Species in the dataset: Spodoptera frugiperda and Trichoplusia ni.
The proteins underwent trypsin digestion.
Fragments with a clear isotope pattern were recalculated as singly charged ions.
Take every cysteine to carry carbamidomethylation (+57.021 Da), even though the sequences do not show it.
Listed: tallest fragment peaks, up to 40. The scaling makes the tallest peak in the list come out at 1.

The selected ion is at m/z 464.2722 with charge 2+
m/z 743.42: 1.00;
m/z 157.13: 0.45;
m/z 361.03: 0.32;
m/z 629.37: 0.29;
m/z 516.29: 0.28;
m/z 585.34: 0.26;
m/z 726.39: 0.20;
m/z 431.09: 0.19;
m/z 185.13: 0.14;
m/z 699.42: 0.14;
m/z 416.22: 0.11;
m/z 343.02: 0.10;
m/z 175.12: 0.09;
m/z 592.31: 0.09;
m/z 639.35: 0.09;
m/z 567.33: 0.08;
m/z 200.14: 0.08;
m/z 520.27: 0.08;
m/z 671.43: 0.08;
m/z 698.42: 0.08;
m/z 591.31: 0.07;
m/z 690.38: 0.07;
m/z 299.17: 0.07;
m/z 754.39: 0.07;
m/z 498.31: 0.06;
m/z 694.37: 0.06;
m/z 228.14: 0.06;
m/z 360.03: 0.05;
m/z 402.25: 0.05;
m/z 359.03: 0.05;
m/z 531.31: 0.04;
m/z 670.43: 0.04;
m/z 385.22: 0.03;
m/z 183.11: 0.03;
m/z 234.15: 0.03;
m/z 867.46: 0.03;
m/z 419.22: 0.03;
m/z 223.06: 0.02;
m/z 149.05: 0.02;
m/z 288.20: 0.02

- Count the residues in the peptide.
  Residues: 8.

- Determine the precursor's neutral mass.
  Mass (neutral) 926.530 Da, computed as (m/z − 1.00728) × 2.

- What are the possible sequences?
  ALNLNNLR
P(correct): 0.99

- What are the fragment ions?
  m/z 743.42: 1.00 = y6;
m/z 157.13: 0.45 = a2;
m/z 361.03: 0.32 = unknown;
m/z 629.37: 0.29 = y5;
m/z 516.29: 0.28 = y4;
m/z 585.34: 0.26 = unknown;
m/z 726.39: 0.20 = y6-NH3;
m/z 431.09: 0.19 = unknown;
m/z 185.13: 0.14 = b2;
m/z 699.42: 0.14 = unknown;
m/z 416.22: 0.11 = unknown;
m/z 343.02: 0.10 = unknown;
m/z 175.12: 0.09 = y1;
m/z 592.31: 0.09 = unknown;
m/z 639.35: 0.09 = unknown;
m/z 567.33: 0.08 = unknown;
m/z 200.14: 0.08 = internal LN-CO;
m/z 520.27: 0.08 = unknown;
m/z 671.43: 0.08 = unknown;
m/z 698.42: 0.08 = unknown;
m/z 591.31: 0.07 = unknown;
m/z 690.38: 0.07 = unknown;
m/z 299.17: 0.07 = b3;
m/z 754.39: 0.07 = unknown;
m/z 498.31: 0.06 = unknown;
m/z 694.37: 0.06 = unknown;
m/z 228.14: 0.06 = internal LN;
m/z 360.03: 0.05 = unknown;
m/z 402.25: 0.05 = y3;
m/z 359.03: 0.05 = unknown;
m/z 531.31: 0.04 = unknown;
m/z 670.43: 0.04 = unknown;
m/z 385.22: 0.03 = y3-NH3;
m/z 183.11: 0.03 = unknown;
m/z 234.15: 0.03 = unknown;
m/z 867.46: 0.03 = unknown;
m/z 419.22: 0.03 = unknown;
m/z 223.06: 0.02 = unknown;
m/z 149.05: 0.02 = unknown;
m/z 288.20: 0.02 = y2

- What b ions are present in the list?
  b2 and b3.